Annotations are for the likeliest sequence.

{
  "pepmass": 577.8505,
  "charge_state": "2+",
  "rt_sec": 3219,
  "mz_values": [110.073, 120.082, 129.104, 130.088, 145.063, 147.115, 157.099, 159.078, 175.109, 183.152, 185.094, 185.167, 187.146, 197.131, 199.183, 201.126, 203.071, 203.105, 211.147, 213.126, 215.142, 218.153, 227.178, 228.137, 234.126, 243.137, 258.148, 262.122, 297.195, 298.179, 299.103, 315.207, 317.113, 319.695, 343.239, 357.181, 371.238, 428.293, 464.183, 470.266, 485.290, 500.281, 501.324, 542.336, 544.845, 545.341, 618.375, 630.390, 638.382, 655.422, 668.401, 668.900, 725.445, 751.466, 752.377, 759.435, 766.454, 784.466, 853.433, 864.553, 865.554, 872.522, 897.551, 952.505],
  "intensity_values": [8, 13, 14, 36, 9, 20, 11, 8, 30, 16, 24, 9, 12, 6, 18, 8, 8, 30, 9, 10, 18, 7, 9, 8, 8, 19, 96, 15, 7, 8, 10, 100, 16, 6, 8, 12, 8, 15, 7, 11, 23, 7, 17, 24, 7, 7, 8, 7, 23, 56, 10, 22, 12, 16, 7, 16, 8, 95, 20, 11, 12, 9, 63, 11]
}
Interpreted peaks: 129.10 is y1-H2O, 130.09 is y1-NH3, 145.06 is b2, 147.12 is y1, 183.15 is internal LP-CO, 199.18 is internal LL-CO, 201.13 is y2-NH3, 211.15 is internal LP, 215.14 is internal LE-CO, 218.15 is y2, 227.18 is internal LL, 228.14 is internal IN, 243.14 is internal LE, 258.15 is b3, 297.20 is y3-H2O, 298.18 is y3-NH3, 315.21 is y3, 343.24 is a4, 357.18 is internal EIN, 371.24 is b4, 428.29 is y4, 470.27 is internal LEIN, 500.28 is b5, 542.34 is y5, 655.42 is y6, 766.45 is y7-H2O, 784.47 is y7, 897.55 is y8
Call: SGLLEINLPAK [firm]
Formula: C52H91N13O16 | Calculated monoisotopic mass: 1153.6707 Da | Bond coverage: 9 of 10 | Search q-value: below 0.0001 | Observed mass: 1153.686 Da

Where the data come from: The sample: material: bacterial cells; medium: meat simulation medium; time: exponential growth phase. The peptides result from digestion with trypsin. Fragmentation was carried out by HCD, with Q Exactive HF-X as the instrument.